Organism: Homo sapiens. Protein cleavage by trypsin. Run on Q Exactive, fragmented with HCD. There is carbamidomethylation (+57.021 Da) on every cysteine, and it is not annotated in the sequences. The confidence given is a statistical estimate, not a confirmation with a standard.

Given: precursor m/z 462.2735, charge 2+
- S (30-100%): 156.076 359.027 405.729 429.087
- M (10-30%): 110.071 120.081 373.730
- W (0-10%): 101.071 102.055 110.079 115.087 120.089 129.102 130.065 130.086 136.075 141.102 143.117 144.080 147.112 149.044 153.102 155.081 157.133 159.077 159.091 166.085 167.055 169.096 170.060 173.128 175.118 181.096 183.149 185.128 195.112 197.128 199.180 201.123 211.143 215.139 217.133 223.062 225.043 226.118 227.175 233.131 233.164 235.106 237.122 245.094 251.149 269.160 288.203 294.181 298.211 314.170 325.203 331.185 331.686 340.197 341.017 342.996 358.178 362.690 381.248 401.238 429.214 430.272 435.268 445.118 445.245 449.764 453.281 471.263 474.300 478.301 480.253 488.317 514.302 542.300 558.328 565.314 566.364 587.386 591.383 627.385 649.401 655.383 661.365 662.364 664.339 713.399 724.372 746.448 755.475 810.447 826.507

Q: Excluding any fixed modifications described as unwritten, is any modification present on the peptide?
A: Yes; oxidation on M3.

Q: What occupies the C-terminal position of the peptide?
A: Histidine (H).

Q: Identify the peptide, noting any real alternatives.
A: LPM(+15.99)ILALH
ID confidence: 99%

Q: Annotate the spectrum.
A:
m/z 110.071: H immonium
m/z 156.076: y1
m/z 183.149: a2
m/z 211.143: b2
m/z 251.149: y2-18
m/z 269.160: y2
m/z 294.181: b3-64
m/z 298.211: internal ILA
m/z 340.197: y3
m/z 358.178: b3
m/z 373.730: y7-64^2
m/z 405.729: y7^2
m/z 430.272: prec-64^2
m/z 435.268: y4-18
m/z 445.245: internal M(+15.99)ILA
m/z 453.281: y4
m/z 471.263: b4
m/z 542.300: internal PM(+15.99)ILA
m/z 566.364: y5
m/z 591.383: b6-64
m/z 627.385: a6
m/z 649.401: y6-64
m/z 655.383: b6
m/z 713.399: y6
m/z 746.448: y7-64
m/z 810.447: y7

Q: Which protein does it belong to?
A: Ubiquitin carboxyl-terminal hydrolase 12 (USP12, O75317), residues 251 to 258; the same sequence is also encoded elsewhere (other genes: 1).

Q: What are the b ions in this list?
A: b2, b3, b4 and b6.

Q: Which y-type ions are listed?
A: y1, y2, y3, y4, y5, y6 and y7.

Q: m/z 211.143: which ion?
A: That's b2 at m/z 211.143, in other words the first 2 residues (LP), charge 1+.